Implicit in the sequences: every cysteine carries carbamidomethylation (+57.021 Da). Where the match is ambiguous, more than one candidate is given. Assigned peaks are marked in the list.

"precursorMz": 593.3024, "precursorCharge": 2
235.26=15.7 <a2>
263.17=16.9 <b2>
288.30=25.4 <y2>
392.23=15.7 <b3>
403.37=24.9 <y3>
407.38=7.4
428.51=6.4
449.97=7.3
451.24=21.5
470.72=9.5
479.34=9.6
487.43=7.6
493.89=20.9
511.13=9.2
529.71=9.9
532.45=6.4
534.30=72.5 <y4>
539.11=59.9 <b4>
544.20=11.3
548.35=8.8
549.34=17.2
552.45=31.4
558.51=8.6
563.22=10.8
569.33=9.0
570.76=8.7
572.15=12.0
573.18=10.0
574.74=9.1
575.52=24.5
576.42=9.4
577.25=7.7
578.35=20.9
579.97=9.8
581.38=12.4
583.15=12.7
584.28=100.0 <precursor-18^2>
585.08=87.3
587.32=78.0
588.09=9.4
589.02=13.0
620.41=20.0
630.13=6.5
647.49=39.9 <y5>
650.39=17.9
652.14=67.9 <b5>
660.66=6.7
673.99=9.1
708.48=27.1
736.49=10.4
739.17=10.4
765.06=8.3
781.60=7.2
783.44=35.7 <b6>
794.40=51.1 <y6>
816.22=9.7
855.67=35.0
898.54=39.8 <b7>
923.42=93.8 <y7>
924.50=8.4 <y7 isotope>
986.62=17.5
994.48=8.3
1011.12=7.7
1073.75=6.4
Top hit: VYEFIMDLR, likely; or VYEFIMDIR, long shot
Mass alone cannot separate the I and L versions.
Neutral mass: 1184.590 Da

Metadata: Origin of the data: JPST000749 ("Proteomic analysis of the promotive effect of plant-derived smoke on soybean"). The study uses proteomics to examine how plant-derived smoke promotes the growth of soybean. Protease for the digest: trypsin. The instrument used was LTQ Orbitrap. MS2 resolution: low (0.5 m/z tolerance).